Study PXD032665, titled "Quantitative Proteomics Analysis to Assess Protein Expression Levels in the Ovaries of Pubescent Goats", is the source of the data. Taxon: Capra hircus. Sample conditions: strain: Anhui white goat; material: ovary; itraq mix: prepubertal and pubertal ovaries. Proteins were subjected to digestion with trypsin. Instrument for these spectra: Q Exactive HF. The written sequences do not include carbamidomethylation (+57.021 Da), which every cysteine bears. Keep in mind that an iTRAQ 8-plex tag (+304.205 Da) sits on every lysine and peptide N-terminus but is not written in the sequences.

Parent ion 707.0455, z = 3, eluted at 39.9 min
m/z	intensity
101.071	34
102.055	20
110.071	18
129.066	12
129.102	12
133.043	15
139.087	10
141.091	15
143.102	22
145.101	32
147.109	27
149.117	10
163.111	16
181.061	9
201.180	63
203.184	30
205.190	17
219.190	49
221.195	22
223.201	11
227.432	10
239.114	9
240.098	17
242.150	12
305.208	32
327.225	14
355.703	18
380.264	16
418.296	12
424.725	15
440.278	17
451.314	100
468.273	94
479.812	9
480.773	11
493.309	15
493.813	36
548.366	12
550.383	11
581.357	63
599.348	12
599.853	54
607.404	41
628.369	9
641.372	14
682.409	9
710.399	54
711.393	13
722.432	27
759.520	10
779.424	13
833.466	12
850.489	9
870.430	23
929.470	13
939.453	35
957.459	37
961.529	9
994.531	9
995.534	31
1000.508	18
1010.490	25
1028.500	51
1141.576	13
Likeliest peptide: YLECSALQQDGVK [99%]
Modifications: only the fixed ones
Precursor error: -4.4 ppm
Backbone bonds with an ion: 12 of 12
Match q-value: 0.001
Observed mass: 2118.115 Da
Fragment assignments:
451.31 → y_1
468.27 → b_1
581.36 → b_2
710.40 → b_3
1028.50 → b_6
607.40 → y_3
957.46 → b_5
939.45 → b_5-H2O
101.07 → imm(Q)
722.43 → y_4
1010.49 → b_6-H2O
870.43 → b_4
102.06 → imm(E)
1000.51 → a_6
440.28 → a_1
133.04 → imm(C(cam))
1141.58 → b_7
929.47 → a_5
833.47 → y_5-NH3
242.15 → LQ internal
480.77 → y_6-H2O²⁺
550.38 → y_2
850.49 → y_5
682.41 → a_3
961.53 → y_6-NH3